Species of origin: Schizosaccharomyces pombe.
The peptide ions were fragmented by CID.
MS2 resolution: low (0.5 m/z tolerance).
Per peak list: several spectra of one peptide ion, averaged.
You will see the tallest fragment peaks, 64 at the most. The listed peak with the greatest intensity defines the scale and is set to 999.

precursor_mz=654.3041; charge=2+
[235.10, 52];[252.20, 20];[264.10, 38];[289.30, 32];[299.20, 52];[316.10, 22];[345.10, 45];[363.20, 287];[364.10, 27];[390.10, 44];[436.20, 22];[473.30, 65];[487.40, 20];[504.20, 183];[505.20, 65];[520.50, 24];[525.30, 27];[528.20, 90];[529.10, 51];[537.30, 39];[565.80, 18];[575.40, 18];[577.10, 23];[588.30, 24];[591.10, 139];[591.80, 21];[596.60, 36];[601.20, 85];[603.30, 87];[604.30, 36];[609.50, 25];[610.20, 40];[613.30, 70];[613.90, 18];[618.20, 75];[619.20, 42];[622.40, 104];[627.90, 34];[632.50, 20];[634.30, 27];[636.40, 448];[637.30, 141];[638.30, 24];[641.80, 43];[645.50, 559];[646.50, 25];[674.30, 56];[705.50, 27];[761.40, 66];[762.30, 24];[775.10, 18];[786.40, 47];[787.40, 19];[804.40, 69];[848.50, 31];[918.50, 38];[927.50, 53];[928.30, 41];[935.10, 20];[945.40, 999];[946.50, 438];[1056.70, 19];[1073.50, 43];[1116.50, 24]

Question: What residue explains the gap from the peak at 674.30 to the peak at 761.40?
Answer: The gap amounts to 87.10; the matching residue is serine (S) at residue mass 87.03.

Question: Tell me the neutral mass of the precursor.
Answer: 1306.594 Da, obtained as 2 × (m/z − 1.00728).

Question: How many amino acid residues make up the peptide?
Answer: 12 residues long.

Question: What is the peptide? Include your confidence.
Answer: M[Oxidation]SQPSSAVNTNR
Match confidence: 99%

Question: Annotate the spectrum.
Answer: {"b(2)": 235.10, "y(2)": 289.30, "b(3)-H2O": 345.10, "b(3)": 363.20, "b(3) 13C": 364.10, "y(3)": 390.10, "y(9)^2": 473.30, "y(4)": 504.20, "y(4) 13C": 505.20, "y(10)-H2O^2": 528.20, "y(10)^2": 537.30, "y(5)": 603.30, "y(5) 13C": 604.30, "b(6)": 634.30, "parent-H2O^2": 645.50, "y(6)": 674.30, "y(7)": 761.40, "y(7) 13C": 762.30, "b(8)-H2O": 786.40, "b(8)": 804.40, "y(8)": 848.50, "b(9)": 918.50, "y(9)-H2O": 927.50, "y(9)": 945.40, "y(9) 13C": 946.50, "y(10)": 1073.50, "b(11)-NH3": 1116.50}